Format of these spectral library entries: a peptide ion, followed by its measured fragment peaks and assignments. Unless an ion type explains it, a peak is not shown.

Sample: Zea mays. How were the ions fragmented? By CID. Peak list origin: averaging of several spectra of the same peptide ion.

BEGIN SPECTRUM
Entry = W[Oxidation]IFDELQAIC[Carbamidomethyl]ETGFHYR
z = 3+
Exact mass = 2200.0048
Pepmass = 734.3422
298.1479=18 (b2-H2O)
475.2364=41 (y3)
535.2224=42 (y8(2+))
560.2468=19 (b4-H2O)
591.7635=23 (y9(2+))
679.3283=55 (y5)
689.2851=47 (b5-H2O)
728.3310=99 (precursor-H2O(3+))
780.3714=55 (y6)
802.3725=68 (b6-H2O)
869.8912=31 (y14(2+))
909.4124=39 (y7)
930.4268=24 (b7-H2O)
932.4248=22 (b15(2+))
943.4166=41 (y15(2+))
1001.4579=75 (b8-H2O)
1069.4437=100 (y8)
1114.5435=24 (b9-H2O)
1182.5365=27 (y9)
1253.5562=20 (y10)
END SPECTRUM
P(correct): 0.99

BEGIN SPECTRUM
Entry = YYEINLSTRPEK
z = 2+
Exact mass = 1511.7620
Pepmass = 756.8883
299.1316=25 (a2)
327.1280=44 (b2)
456.1676=74 (b3)
529.3022=15 (y4)
569.2565=18 (b4)
593.8161=49 (y10(2+))
630.3492=33 (y5)
675.3464=30 (y11(2+))
675.8514=32 (y11(2+) M+1)
683.2972=21 (b5)
717.3779=100 (y6)
747.8729=15 (precursor-H2O(2+))
748.3627=46 (precursor-NH3(2+))
796.3806=19 (b6)
830.4633=41 (y7)
927.4816=14 (y8-NH3)
944.5029=89 (y8)
1057.5894=26 (y9)
1058.5907=31 (y9 M+1)
1186.6272=26 (y10)
END SPECTRUM
P(correct): 0.99

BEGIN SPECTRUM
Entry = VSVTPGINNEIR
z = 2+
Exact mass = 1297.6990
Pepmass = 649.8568
268.1614=8 (b3-H2O)
286.1713=4 (b3)
288.1504=4 (internal-SVT)
359.2226=3 (a4)
369.2062=6 (b4-H2O)
387.2164=16 (b4)
456.7408=29 (y8(2+))
507.2646=18 (y9(2+))
640.8411=6 (precursor-H2O(2+))
645.3212=12 (y5)
758.4056=4 (y6)
815.4264=14 (y7)
895.4511=3 (y8-NH3)
912.4764=100 (y8)
1013.5226=23 (y9)
1112.5898=5 (y10)
1199.6219=3 (y11)
END SPECTRUM
P(correct): 0.99

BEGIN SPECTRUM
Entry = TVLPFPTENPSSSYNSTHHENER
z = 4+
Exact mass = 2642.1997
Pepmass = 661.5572
314.2037=10 (b3)
548.8926=25 (y14(3+))
562.2250=11 (y9(2+))
572.2608=11 (internal-PFPTE)
684.2950=19 (y5)
687.2850=38 (y11(2+))
695.9588=18 (y18(3+))
696.2938=25 (y18(3+) M+1)
730.8023=41 (y12(2+))
744.9783=10 (y19(3+))
765.3176=13 (y13-H2O(2+))
774.3217=12 (y13(2+))
774.8133=18 (y13(2+) M+1)
777.3257=14 (y20(3+))
777.6711=13 (y20(3+) M+1)
815.0176=10 (y21(3+))
822.8398=100 (y14(2+))
879.8567=20 (y15(2+))
944.3841=13 (y16(2+))
994.9041=13 (y17(2+))
995.4052=18 (y17(2+) M+1)
1034.9089=15 (y18-NH3(2+))
1043.4342=33 (y18(2+))
END SPECTRUM
P(correct): 0.99